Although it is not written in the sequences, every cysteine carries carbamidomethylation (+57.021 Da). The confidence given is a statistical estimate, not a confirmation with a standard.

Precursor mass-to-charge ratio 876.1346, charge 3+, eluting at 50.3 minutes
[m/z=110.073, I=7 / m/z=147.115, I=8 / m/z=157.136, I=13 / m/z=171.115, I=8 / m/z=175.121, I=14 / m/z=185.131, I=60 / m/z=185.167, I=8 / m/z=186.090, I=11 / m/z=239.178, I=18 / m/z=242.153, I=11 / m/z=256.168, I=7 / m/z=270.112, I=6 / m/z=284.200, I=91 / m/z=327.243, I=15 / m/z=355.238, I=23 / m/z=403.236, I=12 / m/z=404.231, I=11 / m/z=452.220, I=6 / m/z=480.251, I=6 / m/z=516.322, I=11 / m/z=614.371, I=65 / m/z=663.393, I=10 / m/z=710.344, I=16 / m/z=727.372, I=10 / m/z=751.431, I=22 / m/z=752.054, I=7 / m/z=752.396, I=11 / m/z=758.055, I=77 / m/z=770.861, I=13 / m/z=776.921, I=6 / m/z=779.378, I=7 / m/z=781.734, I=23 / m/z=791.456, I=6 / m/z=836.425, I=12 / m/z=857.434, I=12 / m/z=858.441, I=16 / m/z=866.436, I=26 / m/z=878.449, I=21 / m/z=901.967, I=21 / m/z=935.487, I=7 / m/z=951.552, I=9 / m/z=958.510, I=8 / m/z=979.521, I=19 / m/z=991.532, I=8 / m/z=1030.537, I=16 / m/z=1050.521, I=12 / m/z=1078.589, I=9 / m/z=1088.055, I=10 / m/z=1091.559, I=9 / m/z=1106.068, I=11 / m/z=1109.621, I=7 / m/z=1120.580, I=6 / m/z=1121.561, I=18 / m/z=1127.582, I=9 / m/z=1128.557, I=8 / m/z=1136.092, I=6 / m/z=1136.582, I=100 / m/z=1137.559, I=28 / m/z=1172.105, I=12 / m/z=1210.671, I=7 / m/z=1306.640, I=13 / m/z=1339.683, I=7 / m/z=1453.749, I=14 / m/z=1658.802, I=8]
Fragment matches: imm H = 110.073 | a2 = 157.136 | AV internal = 171.115 | y1 = 175.121 | b2 = 185.131 | AVA internal = 242.153 | PN(+0.98)G internal = 270.112 | b3 = 284.200 | a4 = 327.243 | b4 = 355.238 | y3 = 404.231 | y5 = 614.371 | y6 = 751.431 | y14^2+ = 776.921 | y22^3+ = 781.734 | y16^2+ = 901.967 | y8 = 951.552 | y17^2+ = 958.510 | y19^2+ = 1030.537 | y20^2+ = 1088.055 | y10 = 1109.621 | y21-H2O^2+ = 1127.582 | y21^2+ = 1136.582 | y22^2+ = 1172.105 | y11 = 1210.671 | y13 = 1453.749 | b17-NH3 = 1658.802
Proposed peptide: LAVAPN(+0.98)GSISYVNETSASLHPITQR
Estimated probability: 99%
Alternative assignments: none
Molecular formula: C114H184N32O39; Calculated monoisotopic mass: 2625.3398 Da; Backbone bonds with an ion: 16 of 24; Observed mass: 2625.382 Da; Residues whose order the peaks leave open: L1-A2, G7-S8, S10-Y11, N13-E14, S16-A17, S18-L19, P21-I22, T23-Q24

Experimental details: Sample details: material: bacterial cells; medium: meat simulation medium; time: exponential growth phase. Enzyme used for proteolysis: trypsin. The instrument was Q Exactive HF-X, and the fragmentation method was HCD.